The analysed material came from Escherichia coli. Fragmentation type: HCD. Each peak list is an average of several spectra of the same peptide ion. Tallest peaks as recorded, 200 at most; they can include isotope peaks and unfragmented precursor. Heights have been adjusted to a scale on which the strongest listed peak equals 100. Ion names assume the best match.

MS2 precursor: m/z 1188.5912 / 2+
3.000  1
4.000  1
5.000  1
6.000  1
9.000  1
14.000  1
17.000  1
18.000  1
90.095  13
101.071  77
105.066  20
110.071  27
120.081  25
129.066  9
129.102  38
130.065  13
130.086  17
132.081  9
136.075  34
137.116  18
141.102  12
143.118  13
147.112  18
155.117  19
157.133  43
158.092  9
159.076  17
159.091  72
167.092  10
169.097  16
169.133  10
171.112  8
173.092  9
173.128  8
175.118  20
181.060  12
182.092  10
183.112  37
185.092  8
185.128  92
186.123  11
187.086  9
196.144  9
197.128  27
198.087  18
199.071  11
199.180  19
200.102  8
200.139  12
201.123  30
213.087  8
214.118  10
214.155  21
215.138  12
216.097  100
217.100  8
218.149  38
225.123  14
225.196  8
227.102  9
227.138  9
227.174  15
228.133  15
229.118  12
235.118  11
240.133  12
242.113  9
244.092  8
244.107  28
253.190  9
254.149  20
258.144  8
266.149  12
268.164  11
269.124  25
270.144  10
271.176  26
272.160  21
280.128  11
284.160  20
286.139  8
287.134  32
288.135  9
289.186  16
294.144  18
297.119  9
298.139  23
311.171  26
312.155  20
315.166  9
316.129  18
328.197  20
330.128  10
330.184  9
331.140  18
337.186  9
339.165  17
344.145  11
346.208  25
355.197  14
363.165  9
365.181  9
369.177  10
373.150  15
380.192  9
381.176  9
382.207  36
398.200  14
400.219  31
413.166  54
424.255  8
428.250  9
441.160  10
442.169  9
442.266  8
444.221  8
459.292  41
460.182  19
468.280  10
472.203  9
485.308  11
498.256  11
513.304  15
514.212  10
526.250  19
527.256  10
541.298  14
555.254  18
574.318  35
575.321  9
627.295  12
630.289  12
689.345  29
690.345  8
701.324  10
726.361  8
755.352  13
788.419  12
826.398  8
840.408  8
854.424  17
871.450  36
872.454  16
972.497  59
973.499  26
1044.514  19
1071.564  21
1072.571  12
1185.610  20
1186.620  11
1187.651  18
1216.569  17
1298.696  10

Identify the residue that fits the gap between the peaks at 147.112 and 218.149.
Spacing 71.037 -> alanine (A), residue mass 71.037.

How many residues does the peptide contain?
21 amino acid residues.

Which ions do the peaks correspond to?
y1 +K 147.11
y2 +A 218.15
y3 +Q 346.21
y4 +L 459.29
y5 +D 574.32
y6 +D 689.35
y7 +V 788.42
b2 +LA 185.13
b3 +S 272.16
b4 +Q 400.22
b5 +L 513.30
y1-H2O 129.10
y1-NH3 130.09
y2-H2O 200.14
y2-NH3 201.12
y3-H2O 328.20
y4-NH3 442.27
b3-H2O 254.15
b4-H2O 382.21
a2 157.13
a5 485.31
LSG-H2O internal 240.13
LSG internal 258.14
ASQ-H2O internal 269.12
ASQ internal 287.13
VDD internal 330.13
SGW internal 331.14
DDL internal 344.15
GWE internal 373.15
LSGW internal 444.22
SGWE internal 460.18
DDLQ internal 472.20
immonium Q 101.07
immonium W 159.09
ASQ internal 13C 288.14
y5 13C 575.32
y6 13C 690.35

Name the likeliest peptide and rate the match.
LASQLSGWELNVM(+15.99)T(+42.01)VDDLQAK (99%)